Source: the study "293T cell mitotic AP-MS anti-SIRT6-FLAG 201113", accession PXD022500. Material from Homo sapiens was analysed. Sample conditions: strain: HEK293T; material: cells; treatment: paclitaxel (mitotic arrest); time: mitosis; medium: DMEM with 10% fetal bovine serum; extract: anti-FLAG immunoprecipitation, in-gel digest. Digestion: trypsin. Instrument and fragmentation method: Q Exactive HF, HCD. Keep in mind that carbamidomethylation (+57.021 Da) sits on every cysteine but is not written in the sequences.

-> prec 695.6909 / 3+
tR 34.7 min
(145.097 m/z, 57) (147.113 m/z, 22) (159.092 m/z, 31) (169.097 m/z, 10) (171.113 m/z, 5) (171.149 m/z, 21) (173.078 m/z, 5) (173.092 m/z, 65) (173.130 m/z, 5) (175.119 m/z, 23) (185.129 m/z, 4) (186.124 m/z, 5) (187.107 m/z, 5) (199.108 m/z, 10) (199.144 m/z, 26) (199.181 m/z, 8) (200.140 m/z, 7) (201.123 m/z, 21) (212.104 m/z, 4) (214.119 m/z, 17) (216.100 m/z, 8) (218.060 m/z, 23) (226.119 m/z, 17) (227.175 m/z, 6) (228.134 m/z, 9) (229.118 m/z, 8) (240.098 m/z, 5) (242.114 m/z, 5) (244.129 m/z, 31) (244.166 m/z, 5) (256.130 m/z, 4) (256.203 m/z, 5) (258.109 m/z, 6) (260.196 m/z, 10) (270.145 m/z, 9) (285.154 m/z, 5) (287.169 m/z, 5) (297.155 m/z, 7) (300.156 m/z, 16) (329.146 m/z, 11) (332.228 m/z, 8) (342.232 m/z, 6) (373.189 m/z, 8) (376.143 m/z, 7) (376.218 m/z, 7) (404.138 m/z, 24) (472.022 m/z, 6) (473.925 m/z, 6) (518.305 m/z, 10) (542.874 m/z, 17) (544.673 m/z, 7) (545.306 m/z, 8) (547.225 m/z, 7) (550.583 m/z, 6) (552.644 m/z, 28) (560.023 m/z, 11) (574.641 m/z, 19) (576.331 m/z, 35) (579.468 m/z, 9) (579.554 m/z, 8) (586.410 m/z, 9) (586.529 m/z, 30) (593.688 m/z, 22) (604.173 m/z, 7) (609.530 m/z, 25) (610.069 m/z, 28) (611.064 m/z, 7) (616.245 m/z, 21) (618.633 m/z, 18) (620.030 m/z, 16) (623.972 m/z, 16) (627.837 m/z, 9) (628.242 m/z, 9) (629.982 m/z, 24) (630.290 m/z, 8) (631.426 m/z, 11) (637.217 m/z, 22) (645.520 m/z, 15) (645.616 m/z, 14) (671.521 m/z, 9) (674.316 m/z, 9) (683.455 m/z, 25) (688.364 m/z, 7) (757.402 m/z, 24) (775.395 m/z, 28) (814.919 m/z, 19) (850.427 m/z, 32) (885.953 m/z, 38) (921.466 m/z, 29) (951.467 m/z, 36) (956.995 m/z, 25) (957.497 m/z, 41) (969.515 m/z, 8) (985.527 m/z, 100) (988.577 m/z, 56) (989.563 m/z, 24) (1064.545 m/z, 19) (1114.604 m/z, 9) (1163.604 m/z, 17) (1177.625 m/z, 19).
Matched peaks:
- y(9), 985.527
- b(2), 173.092
- a(2), 145.097
- y(19)^2+ M+1, 957.497
- y(17)^2+, 885.953
- y(16)^2+, 850.427
- b(3), 244.129
- y(18)^2+, 921.466
- y(7), 775.395
- y(19)^2+, 956.995
- y(14)^2+, 757.402
- y(1), 147.113
- y(15)^2+, 814.919
- b(3)-H2O, 226.119
- int(AAA), 214.119
- int(AAAD), 329.146
- y(2), 260.196
- y(6), 688.364
- b(4)-H2O, 297.155
- int(AAD), 258.109
- int(AAAA), 285.154
Assignment: TAAAAADVN[-17.0265]GFKPLSGNEQLK (prob. 0.70) or another sequence or form (prob. 0.30)
Precursor neutral mass: 2084.051 Da